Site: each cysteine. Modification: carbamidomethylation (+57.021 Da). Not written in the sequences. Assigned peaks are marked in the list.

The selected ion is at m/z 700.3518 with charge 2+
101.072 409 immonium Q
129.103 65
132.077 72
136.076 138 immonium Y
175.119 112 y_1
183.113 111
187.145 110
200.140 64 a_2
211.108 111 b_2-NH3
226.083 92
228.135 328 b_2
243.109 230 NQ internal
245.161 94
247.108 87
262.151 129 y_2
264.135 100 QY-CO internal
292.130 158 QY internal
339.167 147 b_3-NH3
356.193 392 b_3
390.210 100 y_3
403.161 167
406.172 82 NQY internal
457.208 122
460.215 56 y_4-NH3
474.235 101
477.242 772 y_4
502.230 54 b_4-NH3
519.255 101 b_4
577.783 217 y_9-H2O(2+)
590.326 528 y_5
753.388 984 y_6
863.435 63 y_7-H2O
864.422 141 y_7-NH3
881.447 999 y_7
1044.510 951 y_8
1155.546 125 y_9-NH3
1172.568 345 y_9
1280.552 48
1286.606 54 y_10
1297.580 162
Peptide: LNQYQYISQSR (confident, 99%)
Molecular formula: C61H94N18O20
Theoretical neutral mass: 1398.6892 Da
Mass error: -0.1 ppm
Bond coverage: 10 of 10
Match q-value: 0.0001
Protein match: 50 kDa hatching enzyme-like (LOC116289243, A0A6P8HHB5)
Location: 29-39
Order taken from the database: none

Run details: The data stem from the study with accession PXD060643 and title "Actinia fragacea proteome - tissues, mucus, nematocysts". The sample was obtained from Actinia fragacea. enzyme=trypsin. Fragmentation: HCD; instrument: Q Exactive HF.